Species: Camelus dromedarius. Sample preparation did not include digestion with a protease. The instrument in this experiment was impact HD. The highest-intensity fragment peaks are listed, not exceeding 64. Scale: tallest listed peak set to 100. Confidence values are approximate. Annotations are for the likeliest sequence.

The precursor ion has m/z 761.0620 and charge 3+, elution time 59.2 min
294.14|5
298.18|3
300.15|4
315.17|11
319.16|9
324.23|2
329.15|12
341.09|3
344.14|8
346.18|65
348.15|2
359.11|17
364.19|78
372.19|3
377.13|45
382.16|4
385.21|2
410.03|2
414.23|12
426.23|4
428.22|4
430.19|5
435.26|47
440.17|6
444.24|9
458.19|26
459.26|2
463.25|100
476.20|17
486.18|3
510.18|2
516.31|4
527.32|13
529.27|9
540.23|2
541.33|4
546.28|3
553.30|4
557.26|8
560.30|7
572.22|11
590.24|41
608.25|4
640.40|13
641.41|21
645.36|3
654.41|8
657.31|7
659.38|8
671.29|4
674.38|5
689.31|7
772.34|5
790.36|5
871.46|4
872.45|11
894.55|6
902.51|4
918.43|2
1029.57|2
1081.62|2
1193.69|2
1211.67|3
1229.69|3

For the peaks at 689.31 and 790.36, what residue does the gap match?
gap=101.05; residue=threonine (T); residue mass=101.05

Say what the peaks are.
377.13 (y3+ +DEN), 476.20 (y4+ +V), 590.24 (y5+ +N), 689.31 (y6+ +V), 790.36 (y7+ +T), 918.43 (y8+ +Q), 364.19 (b3+ +VTY), 463.25 (b4+ +V), 560.30 (b5+ +P), 659.38 (b6+ +V), 458.19 (y4-H2O+), 572.22 (y5-H2O+), 671.29 (y6-H2O+), 772.34 (y7-H2O+), 346.18 (b3-H2O+), 435.26 (a4+), 298.18 (int PVT), 329.15 (int NVD), 344.14 (int VDE), 414.23 (int TVNV), 428.22 (int VNVD), 459.26 (int YVPV)

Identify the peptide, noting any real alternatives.
VTYVPVTTFKNLQTVNVDEN
ID confidence: very high, 99%

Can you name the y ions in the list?
y3, y4, y5, y6, y7 and y8.